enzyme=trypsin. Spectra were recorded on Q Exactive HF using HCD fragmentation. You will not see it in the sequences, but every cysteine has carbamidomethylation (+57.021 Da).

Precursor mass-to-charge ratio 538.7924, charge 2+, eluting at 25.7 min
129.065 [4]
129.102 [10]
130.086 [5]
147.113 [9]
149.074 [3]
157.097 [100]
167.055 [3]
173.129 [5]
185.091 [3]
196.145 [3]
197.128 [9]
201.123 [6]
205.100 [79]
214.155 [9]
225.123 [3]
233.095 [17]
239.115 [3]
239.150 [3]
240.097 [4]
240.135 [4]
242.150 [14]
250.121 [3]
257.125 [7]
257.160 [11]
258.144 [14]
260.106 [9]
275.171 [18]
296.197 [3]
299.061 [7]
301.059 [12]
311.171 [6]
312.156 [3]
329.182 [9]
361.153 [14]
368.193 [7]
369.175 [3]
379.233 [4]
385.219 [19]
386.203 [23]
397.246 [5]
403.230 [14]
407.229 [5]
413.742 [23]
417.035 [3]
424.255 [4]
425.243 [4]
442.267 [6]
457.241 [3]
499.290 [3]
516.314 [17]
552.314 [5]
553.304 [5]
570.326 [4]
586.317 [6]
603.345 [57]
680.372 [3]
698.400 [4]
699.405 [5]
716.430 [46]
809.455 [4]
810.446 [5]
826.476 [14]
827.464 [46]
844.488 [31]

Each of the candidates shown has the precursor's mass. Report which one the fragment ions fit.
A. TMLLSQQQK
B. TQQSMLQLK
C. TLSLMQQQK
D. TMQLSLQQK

Option D, TMQLSLQQK.

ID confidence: 99%
Ion assignments:
m/z 205.100: a2
m/z 603.345: y5
m/z 827.464: y7-NH3
m/z 716.430: y6
m/z 844.488: y7
m/z 413.742: y7-H2O(2+)
m/z 386.203: y3-NH3
m/z 385.219: y3-H2O
m/z 275.171: y2
m/z 233.095: b2
m/z 516.314: y4
m/z 258.144: y2-NH3
m/z 361.153: b3
m/z 242.150: internal QL
m/z 403.230: y3
m/z 826.476: y7-H2O
m/z 257.160: y2-H2O
m/z 129.102: y1-H2O
m/z 329.182: internal QLS
m/z 147.113: y1
m/z 214.155: internal QL-CO
m/z 260.106: internal MQ
m/z 257.125: internal QQ
m/z 586.317: y5-NH3
m/z 442.267: internal QLSL
m/z 201.123: internal LS
m/z 311.171: internal QLS-H2O
m/z 173.129: internal LS-CO
m/z 130.086: y1-NH3
m/z 699.405: y6-NH3
m/z 457.241: internal SLQQ
m/z 499.290: y4-NH3